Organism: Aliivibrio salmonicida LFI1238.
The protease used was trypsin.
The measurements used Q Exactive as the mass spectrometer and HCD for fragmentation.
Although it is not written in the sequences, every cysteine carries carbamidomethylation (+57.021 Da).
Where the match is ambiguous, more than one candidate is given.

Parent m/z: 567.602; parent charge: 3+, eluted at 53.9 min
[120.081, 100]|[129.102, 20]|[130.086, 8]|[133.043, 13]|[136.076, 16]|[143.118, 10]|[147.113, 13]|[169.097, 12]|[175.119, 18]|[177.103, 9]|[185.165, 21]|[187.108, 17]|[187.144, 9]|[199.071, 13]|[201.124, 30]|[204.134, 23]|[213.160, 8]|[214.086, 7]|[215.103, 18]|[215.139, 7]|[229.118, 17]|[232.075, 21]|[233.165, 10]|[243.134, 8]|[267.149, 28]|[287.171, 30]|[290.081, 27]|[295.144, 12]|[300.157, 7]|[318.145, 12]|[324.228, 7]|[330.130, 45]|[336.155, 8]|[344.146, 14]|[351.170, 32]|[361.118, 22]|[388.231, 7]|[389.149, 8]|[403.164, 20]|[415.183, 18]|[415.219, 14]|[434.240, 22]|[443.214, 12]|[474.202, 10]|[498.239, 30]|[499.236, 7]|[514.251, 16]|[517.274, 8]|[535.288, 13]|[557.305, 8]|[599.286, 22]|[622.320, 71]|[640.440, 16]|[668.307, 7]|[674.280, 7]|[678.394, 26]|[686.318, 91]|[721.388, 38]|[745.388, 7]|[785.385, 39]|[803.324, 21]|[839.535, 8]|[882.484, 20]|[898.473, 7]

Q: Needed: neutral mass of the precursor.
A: (m/z − 1.00728) × 3 = 1699.784 Da.

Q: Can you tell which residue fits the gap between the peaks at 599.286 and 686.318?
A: The two peaks differ by 87.032; this matches serine (S), residue mass 87.032.

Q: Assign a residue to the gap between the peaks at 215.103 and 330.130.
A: The two peaks differ by 115.027; this matches aspartate (D), residue mass 115.027.

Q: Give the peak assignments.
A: y1 +K 147.11, y2 +G 204.13, y3 +M[Oxidation] 351.17, y4 +F 498.24, y5 +T 599.29, y6 +S 686.32, y7 +V 785.39, y8 +L 898.47, b2 +VD 215.10, b3 +D 330.13, b4 +I 443.21, b5 +A 514.25, b6 +C 674.28, b7 +E 803.32, y1-18 129.10, y1-17 130.09, y3-64 287.17, y4-64 434.24, y5-64 535.29, y6-64 622.32, y6-18 668.31, y7-64 721.39, a2 187.11, a4 415.22, internal-LV-28 185.17, internal-DI-28 201.12, internal-LV 213.16, internal-EL-28 215.14, internal-DI 229.12, internal-AC 232.08, internal-EL 243.13, internal-CE 290.08, internal-DIA 300.16, internal-STF-18 318.15, internal-STF 336.16, internal-DDI 344.15, internal-ACE 361.12, internal-CEL 403.16, internal-DDIA 415.18, internal-IACE 474.20, Imm-F 120.08, Imm-C(cam) 133.04

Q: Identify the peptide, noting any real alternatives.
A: VDDIACELVSTFM[Oxidation]GK (0.99)

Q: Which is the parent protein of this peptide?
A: Formate acetyltransferase (pflB, B6EH58), residues 572 to 586.